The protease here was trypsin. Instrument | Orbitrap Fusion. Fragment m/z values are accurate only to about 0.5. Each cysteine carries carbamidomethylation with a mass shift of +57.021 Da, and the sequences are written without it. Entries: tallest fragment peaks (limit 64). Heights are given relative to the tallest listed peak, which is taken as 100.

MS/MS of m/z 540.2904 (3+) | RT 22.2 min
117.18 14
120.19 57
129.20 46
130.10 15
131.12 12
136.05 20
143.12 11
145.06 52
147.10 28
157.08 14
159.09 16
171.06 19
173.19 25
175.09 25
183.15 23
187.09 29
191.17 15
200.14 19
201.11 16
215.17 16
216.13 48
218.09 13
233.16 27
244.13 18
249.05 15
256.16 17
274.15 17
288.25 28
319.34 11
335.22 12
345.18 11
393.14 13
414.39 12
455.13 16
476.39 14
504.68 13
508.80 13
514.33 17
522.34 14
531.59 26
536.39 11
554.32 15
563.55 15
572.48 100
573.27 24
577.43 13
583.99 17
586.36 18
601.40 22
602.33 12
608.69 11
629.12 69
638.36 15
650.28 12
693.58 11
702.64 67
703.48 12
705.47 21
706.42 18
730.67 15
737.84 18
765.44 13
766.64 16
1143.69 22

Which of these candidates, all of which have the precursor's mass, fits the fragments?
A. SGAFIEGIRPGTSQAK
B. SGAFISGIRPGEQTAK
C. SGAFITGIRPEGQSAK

B, SGAFISGIRPGEQTAK. For the b and y ions, the match counts are 14 for A, 17 for B and 12 for C.

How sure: 99%
Interpreted peaks: 147.10 (y1); 218.09 (y2); 319.34 (y3); 1143.69 (y11); 572.48 (y11^2); 629.12 (y12^2); 702.64 (y13^2); 737.84 (y14^2); 766.64 (y15^2); 145.06 (b2); 216.13 (b3); 476.39 (b5); 522.34 (b11^2); 129.20 (y1-H2O); 200.14 (y2-H2O); 345.18 (b4-H2O); 120.19 (Imm-F)